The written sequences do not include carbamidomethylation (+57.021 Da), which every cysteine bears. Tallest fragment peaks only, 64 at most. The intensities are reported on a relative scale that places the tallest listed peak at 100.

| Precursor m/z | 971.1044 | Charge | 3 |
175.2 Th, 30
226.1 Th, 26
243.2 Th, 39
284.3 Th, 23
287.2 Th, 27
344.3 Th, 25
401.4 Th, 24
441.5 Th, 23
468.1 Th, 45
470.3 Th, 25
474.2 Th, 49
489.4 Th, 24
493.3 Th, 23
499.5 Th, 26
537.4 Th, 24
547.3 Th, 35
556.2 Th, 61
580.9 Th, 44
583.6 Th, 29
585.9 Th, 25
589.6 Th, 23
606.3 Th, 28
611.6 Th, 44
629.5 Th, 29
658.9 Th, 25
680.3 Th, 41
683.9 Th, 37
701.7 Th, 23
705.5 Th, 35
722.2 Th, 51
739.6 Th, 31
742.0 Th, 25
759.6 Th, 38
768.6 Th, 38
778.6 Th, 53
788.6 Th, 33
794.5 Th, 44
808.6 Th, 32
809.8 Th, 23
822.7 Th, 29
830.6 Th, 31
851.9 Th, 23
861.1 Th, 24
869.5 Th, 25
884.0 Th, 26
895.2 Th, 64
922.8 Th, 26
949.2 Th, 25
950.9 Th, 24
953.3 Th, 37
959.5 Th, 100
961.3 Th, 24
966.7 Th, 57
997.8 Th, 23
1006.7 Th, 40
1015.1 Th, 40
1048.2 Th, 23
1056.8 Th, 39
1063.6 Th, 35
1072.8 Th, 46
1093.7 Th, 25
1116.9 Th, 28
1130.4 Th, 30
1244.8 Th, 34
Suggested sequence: TGAGMM[Oxidation]DCKGALNETNGDLEAAVDWLR - 0.70; TGAGM[Oxidation]MDCKGALNETNGDLEAAVDWLR - 0.30
Protein: Elongation factor Ts (tsf, A9W4G4)
Ions assigned (best match): [(959.5, "y8"), (474.2, "y3"), (1072.8, "y9"), (680.3, "b7"), (768.6, "b15-H2O^2"), (759.6, "y6"), (547.3, "b6-H2O"), (1244.8, "y11"), (830.6, "y7"), (175.2, "y1"), (1116.9, "y20^2"), (287.2, "b4"), (589.6, "y4"), (851.9, "y15^2")]

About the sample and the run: The specimen is from Methylorubrum extorquens PA1. Sample conditions: strain: PA1; material: bacterial cells. Proteins were cut into peptides with trypsin. The spectra come from Orbitrap Fusion, and fragmentation was by HCD. The fragment scans are low resolution (about ±0.5 m/z).